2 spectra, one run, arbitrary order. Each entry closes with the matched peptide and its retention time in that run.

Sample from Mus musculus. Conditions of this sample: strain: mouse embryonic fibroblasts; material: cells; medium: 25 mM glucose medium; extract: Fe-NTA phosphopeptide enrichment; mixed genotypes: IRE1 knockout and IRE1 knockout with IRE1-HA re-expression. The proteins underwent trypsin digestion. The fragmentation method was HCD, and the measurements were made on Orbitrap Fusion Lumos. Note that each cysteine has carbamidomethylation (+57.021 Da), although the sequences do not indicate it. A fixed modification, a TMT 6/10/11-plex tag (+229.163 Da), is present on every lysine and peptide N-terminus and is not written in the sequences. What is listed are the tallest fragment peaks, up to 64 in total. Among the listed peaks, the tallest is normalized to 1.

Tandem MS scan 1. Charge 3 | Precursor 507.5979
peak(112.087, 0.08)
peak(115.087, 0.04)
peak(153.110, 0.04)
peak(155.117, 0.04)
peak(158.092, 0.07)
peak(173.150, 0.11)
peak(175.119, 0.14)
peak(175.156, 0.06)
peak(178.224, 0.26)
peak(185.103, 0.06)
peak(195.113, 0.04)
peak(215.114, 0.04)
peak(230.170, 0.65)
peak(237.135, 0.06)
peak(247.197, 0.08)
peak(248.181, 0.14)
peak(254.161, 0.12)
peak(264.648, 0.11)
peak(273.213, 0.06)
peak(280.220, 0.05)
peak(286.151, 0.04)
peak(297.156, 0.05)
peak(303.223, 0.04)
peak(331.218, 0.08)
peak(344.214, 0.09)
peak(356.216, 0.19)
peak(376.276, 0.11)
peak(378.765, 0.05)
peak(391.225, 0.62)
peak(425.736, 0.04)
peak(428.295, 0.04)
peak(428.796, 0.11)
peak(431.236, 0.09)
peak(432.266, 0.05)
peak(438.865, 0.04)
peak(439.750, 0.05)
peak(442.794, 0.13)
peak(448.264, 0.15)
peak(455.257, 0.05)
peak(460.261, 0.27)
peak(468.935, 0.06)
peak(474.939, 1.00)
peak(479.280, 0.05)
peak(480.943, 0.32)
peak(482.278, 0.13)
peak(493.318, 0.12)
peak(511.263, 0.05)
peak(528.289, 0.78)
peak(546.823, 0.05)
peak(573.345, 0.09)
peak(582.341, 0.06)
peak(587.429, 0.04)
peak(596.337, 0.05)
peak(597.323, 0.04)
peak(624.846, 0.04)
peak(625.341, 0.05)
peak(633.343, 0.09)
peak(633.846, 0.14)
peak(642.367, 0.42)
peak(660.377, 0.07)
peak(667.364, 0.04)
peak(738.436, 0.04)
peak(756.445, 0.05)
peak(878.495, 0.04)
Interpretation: TELS[Phospho]PRPGAAGR
Confidence: near certain, 99%
Lower-ranked matches: n/a
Interpreted peaks: R-17 immonium (112.087), y1-17 (158.092), y1 (175.119), y2-17 (215.114), whole tag (230.170), int. PR (254.161), y6^2+ (264.648), y3-17 (286.151), int. PGAA (297.156), a1 (303.223), b1 (331.218), y8^2+ (391.225), y9-98^2+ (425.736), y5 (431.236), a2 (432.266), b6-98^2+ (448.264), b2 (460.261), parent-98^3+ (474.939), y10-98^2+ (482.278), y6-17 (511.263), y6 (528.289), b3 (573.345), b10-98^2+ (596.337), b11-98^2+ (624.846), b4-98 (642.367), y7-17 (667.364)
RT: 57.3 min

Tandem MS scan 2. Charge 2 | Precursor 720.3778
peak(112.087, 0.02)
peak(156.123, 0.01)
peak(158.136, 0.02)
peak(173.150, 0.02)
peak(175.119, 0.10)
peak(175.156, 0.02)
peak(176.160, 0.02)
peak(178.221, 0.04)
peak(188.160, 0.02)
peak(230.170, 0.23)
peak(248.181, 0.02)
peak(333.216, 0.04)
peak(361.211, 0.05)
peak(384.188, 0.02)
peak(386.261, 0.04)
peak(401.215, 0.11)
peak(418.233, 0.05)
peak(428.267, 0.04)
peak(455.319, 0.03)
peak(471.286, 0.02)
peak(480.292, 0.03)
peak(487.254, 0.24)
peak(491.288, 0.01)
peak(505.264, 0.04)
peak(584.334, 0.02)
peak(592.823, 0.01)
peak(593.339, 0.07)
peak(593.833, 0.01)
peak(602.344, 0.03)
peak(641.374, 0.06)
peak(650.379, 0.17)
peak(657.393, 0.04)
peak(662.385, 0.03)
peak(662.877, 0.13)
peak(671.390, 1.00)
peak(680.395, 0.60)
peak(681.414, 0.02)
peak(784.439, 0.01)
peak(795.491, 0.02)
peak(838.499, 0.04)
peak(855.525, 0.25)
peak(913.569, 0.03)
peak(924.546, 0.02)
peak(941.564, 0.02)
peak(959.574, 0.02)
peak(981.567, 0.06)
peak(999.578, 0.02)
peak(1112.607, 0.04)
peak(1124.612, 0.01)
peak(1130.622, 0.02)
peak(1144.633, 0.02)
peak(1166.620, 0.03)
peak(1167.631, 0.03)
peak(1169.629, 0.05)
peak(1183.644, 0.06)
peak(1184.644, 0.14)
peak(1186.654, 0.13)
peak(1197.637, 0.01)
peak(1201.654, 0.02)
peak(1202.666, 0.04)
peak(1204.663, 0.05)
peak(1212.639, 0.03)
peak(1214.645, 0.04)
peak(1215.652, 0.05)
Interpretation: MGS[Phospho]PKPER
Confidence: near certain, 99%
Lower-ranked matches: n/a
Interpreted peaks: R-17 immonium (112.087), y1 (175.119), whole tag (230.170), a1 (333.216), b1 (361.211), y3-17 (384.188), y3 (401.215), b2 (418.233), y5^2+ (428.267), int. PK (455.319), b5-98^2+ (471.286), b3-98 (487.254), y7-98^2+ (491.288), b7-98^2+ (584.334), parent-98^2+ (671.390), int. PKPE (681.414), y5-17 (838.499), y5 (855.525), y6-98 (924.546), b5-98 (941.564), y7-98 (981.567)
RT: 56.9 min